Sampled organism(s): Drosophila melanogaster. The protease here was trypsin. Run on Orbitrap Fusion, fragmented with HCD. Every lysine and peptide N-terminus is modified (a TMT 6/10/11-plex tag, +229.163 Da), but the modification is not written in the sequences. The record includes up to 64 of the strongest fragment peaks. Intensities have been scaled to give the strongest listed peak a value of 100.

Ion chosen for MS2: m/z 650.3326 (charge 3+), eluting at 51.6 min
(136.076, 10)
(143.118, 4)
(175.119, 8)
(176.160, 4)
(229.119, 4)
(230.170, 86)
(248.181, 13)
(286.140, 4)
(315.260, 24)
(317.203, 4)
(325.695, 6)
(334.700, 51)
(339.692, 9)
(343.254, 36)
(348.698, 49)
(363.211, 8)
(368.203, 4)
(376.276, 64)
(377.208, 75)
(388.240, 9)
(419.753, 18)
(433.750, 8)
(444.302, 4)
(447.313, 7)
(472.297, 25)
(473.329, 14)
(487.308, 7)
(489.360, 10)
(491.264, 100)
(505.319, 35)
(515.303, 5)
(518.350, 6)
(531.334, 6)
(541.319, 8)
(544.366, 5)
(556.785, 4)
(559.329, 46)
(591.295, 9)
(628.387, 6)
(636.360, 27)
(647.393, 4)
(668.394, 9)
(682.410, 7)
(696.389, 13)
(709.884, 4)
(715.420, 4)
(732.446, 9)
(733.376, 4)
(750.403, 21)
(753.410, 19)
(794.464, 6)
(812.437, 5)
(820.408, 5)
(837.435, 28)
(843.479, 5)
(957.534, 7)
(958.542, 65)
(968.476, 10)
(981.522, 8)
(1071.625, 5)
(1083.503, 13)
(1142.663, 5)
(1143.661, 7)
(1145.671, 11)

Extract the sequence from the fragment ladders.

Precursor: m/z 650.3326; charge: 3+; neutral mass: 1947.976 Da.

y series read C-terminus first; origin at water plus a proton (19.018):
y1 376.276: +357.258 = K(+229.16)
y2 505.319: +129.043 = E
y3 636.360: +131.041 = M
y4 750.403: +114.043 = N
y5 837.435: +87.032 = S
y6 968.476: +131.041 = M
y7 1083.503: +115.027 = D
Last y ion to MH+: 865.48 = a gap that this step does not resolve

b ions, from the N-terminus, starting at a proton (1.007):
b1 343.254: +342.247 = L/I with the terminal +229.16
b2 472.297: +129.043 = E
b3 559.329: +87.032 = S
b4 696.389: +137.060 = H
b5 753.410: +57.021 = G
b7 981.522: +228.112 = tentatively D + L/I, or E + V, or M + P, order unknown

The complement of y 1083.503 lies 113.08 from b 753.410: L/I

It matches LESHGIDMSNMEK, which is 1947.980 Da by calculation. The steps do not tell L from I, so the letters chosen there are not shown by the ladders.

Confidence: firm
Assigned peaks: 491.26 -> b7^2+; 230.17 -> cleaved tag; 377.21 -> b5^2+; 376.28 -> y1; 348.70 -> b4^2+; 559.33 -> b3; 343.25 -> b1; 505.32 -> y2; 837.44 -> y5; 636.36 -> y3; 472.30 -> b2; 315.26 -> a1; 750.40 -> y4; 753.41 -> b5; 1083.50 -> y7; 696.39 -> b4; 968.48 -> y6; 339.69 -> b4-18^2+; 668.39 -> a4; 591.30 -> b9-18^2+; 981.52 -> b7; 541.32 -> b3-18; 433.75 -> b6^2+; 487.31 -> y2-18; 531.33 -> a3; 820.41 -> y5-17; 556.79 -> b8^2+; 286.14 -> int GID; 368.20 -> b5-18^2+; 229.12 -> int ID; 733.38 -> y4-17; 444.30 -> a2